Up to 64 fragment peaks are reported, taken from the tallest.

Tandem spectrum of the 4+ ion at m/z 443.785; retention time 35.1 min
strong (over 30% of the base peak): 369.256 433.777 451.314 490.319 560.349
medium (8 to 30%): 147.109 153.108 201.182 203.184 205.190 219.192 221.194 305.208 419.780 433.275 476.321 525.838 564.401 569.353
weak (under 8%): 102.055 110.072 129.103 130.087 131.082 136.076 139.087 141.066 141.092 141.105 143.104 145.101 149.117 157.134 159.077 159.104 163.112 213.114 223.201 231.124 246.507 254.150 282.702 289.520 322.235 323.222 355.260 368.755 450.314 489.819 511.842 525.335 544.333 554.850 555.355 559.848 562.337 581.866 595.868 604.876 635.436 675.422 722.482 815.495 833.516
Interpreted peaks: y1 at 451.314, y2 at 564.401, y2++ at 282.702, y3 at 635.436, b1++ at 369.256, b2++ at 433.777, b3++ at 490.319, b4++ at 525.838, b5++ at 569.353, b6++ at 604.876, b5-H2O++ at 560.349, b6-H2O++ at 595.868, imm E at 102.055, tag ion at 305.208
What it could be:
1) [iTRAQ8plex]-K[iTRAQ8plex]ELASALK[iTRAQ8plex] (prob. 0.90)
Modified residues: an iTRAQ 8-plex tag on the N-terminus, an iTRAQ 8-plex tag on K1 and an iTRAQ 8-plex tag on K8 | Calculated mass: 1771.1335 Da | Matched intensity: 54% | Cleavages seen: 7 of 7 | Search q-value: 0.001 | Observed mass: 1771.111 Da | Order not shown by the fragments: none

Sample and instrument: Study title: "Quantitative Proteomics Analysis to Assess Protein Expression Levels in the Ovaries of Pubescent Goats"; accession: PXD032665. Source organism: Capra hircus. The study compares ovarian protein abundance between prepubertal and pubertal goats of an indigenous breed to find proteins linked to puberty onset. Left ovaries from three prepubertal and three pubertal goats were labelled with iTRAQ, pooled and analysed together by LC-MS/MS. Sample conditions: strain: Anhui white goat; material: ovary; itraq mix: prepubertal and pubertal ovaries. The peptides come from proteins digested with trypsin. The instrument used was Q Exactive HF.